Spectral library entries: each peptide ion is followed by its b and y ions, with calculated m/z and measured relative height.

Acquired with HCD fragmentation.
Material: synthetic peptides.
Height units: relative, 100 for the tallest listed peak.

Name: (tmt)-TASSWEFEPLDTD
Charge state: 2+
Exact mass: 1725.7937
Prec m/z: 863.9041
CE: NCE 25
  235.092;6 [y2]
  350.119;3 [y3]
  560.256;71 [y5]
  576.319;3 [b4]
  689.299;3 [y6]
  762.398;6 [b5]
  891.441;24 [b6]
  1038.509;20 [b7]
  1167.552;100 [b8]
  1377.689;8 [b10]
  1492.716;4 [b11]

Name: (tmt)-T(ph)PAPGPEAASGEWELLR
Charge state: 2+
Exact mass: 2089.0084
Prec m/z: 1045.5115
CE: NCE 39
  175.119;60 [y1]
  288.203;5 [y2]
  401.287;48 [y3]
  411.184;100 [b1]
  530.330;8 [y4]
  579.274;28 [b3]
  679.341;8 [y12++]
  716.409;48 [y5]
  756.378;38 [y14++]
  902.473;14 [y7]
  989.505;33 [y8]
  1060.542;26 [y9]
  1131.579;48 [y10]
  1260.622;10 [y11]
  1357.675;23 [y12]
  1414.696;23 [y13]
  1511.749;84 [y14]
  1582.786;10 [y15]
  1679.839;76 [y16]

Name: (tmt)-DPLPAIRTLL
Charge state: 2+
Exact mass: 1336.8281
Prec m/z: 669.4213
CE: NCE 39
  132.102;1 [y1]
  245.186;2 [y2]
  345.197;89 [b1]
  442.250;8 [b2]
  496.808;14 [b7++]
  502.335;2 [y4]
  547.332;4 [b8++]
  555.334;27 [b3]
  603.874;4 [b9++]
  615.419;1 [y5]
  686.456;2 [y6]
  723.424;23 [b5]
  783.509;21 [y7]
  836.508;6 [b6]
  896.593;3 [y8]
  993.646;100 [y9]

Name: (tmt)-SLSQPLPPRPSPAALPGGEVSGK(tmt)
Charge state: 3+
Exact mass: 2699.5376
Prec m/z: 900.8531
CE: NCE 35
  317.202;51 [b1]
  376.276;47 [y1]
  430.286;23 [b2]
  433.297;32 [y2]
  480.272;14 [y8++]
  517.318;40 [b3]
  520.329;51 [y3]
  536.814;5 [y9++]
  603.364;17 [b9++]
  619.398;26 [y4]
  645.377;88 [b4]
  742.430;16 [b5]
  748.440;8 [y5]
  779.451;12 [b13++]
  805.462;19 [y6]
  814.970;38 [b14++]
  855.514;64 [b6]
  862.483;22 [y7]
  871.512;36 [b15++]
  923.523;58 [y17++]
  959.536;100 [y8]
  977.060;5 [b18++]
  1028.591;70 [y19++]
  1041.581;18 [b19++]
  1072.620;10 [y9]
  1092.621;8 [y20++]
  1136.137;29 [y21++]
  1143.657;5 [y10]
  1192.679;12 [y22++]
  1214.694;5 [y11]
  1311.747;10 [y12]
  1495.832;10 [y14]
  1628.932;8 [b14]
  1742.016;10 [b15]
  1846.038;7 [y17]

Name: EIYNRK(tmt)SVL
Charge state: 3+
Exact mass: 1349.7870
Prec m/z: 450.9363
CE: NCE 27
  132.102;17 [y1]
  231.170;4 [y2]
  243.134;2 [b2]
  416.284;7 [y5++]
  473.306;35 [y6++]
  554.837;100 [y7++]
  560.819;4 [b7++]
  610.353;4 [b8++]
  611.379;4 [y8++]
  675.460;3 [y4]

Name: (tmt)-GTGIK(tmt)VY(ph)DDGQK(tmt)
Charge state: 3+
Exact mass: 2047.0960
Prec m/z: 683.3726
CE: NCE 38
  287.192;11 [b1]
  376.276;37 [y1]
  388.239;12 [b2]
  445.261;11 [b3]
  458.305;40 [b5++]
  504.334;6 [y2]
  507.839;23 [b6++]
  558.345;17 [b4]
  561.356;100 [y3]
  629.354;9 [b7++]
  676.383;45 [y4]
  686.868;48 [b8++]
  744.381;61 [b9++]
  745.886;13 [y8++]
  772.892;5 [b10++]
  791.410;11 [y5]
  802.428;3 [y9++]
  830.939;6 [y10++]
  836.921;9 [b11++]
  881.463;6 [y11++]
  1034.439;8 [y6]
  1133.508;7 [y7]
  1487.755;2 [b9]

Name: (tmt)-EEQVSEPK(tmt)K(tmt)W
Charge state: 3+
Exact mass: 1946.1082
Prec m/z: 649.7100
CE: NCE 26
  508.836;100 [y4++]
  616.874;20 [y6++]
  730.437;10 [y8++]
  794.959;10 [y9++]
  931.457;40 [b6]

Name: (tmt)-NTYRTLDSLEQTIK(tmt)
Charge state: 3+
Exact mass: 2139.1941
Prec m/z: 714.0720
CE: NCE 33
  376.276;40 [y1]
  489.360;20 [y2]
  547.296;100 [b7++]
  590.407;20 [y3]
  711.875;30 [b10++]
  718.466;20 [y4]
  775.904;20 [b11++]
  826.428;10 [b12++]
  1047.625;20 [y7]

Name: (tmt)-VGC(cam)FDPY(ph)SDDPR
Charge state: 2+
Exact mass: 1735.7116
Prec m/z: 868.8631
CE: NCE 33
  175.119;6 [y1]
  272.172;100 [y2]
  329.239;4 [b1]
  386.260;1 [b2]
  387.199;1 [y3]
  546.291;2 [b3]
  693.359;2 [b4]
  808.386;31 [b5]
  929.340;6 [y7]
  1350.527;2 [b9]
  1465.554;16 [b10]

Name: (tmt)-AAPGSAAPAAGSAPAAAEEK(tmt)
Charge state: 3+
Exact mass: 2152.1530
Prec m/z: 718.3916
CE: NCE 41
  301.207;15 [b1]
  372.244;43 [b2]
  376.276;38 [y1]
  469.297;1 [b3]
  472.766;5 [y7++]
  505.318;30 [y2]
  526.319;6 [b4]
  613.351;24 [b5]
  634.361;21 [y3]
  684.388;55 [b6]
  705.398;26 [y4]
  755.425;100 [b7]
  776.435;19 [y5]
  847.472;10 [y6]
  923.515;5 [b9]
  944.525;41 [y7]
  994.552;2 [b10]
  1015.562;3 [y8]
  1051.573;1 [b11]
  1102.594;1 [y9]
  1138.605;2 [b12]
  1159.616;2 [y10]
  1209.642;1 [b13]

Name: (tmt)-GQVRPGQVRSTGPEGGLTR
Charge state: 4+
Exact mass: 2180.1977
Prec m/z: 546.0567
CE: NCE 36
  175.119;38 [y1]
  335.714;50 [b4++]
  365.198;25 [y7++]
  403.246;12 [b9+++]
  415.250;25 [b2]
  476.780;12 [b7++]
  503.294;50 [y5]
  514.319;12 [b3]
  526.314;12 [b8++]
  560.311;25 [b14+++]
  598.325;38 [b16+++]
  632.336;25 [y6]
  636.020;25 [b17+++]
  669.703;25 [b18+++]
  707.873;12 [y14++]
  729.389;25 [y7]
  756.400;100 [y15++]
  786.410;12 [y8]